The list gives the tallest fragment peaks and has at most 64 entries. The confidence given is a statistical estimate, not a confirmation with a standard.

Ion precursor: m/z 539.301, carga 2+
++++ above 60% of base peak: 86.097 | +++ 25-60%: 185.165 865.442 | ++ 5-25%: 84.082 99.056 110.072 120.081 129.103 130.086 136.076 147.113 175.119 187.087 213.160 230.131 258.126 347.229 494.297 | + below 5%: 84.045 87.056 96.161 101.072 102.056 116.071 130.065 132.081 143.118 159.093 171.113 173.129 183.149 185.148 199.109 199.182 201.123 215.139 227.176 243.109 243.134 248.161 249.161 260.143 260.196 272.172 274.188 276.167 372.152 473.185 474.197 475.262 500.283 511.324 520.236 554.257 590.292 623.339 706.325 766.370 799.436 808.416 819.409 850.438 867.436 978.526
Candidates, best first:
  VIVTDEFVR (0.90)
Formula: C49H80N12O15 | Bonds covered: 5 of 8 | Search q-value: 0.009 | Neutral mass: 1076.587 Da
Peak labels: 84.045 immonium E-H2O; 86.097 immonium L/I; 102.056 immonium E; 120.081 immonium F; 173.129 int(VT-CO); 175.119 y1; 185.165 a2; 201.123 int(VT); 213.160 b2; 274.188 y2; 766.370 y6; 865.442 y7; 978.526 y8

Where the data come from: The peptides result from digestion with trypsin. Precursor fragmentation: HCD.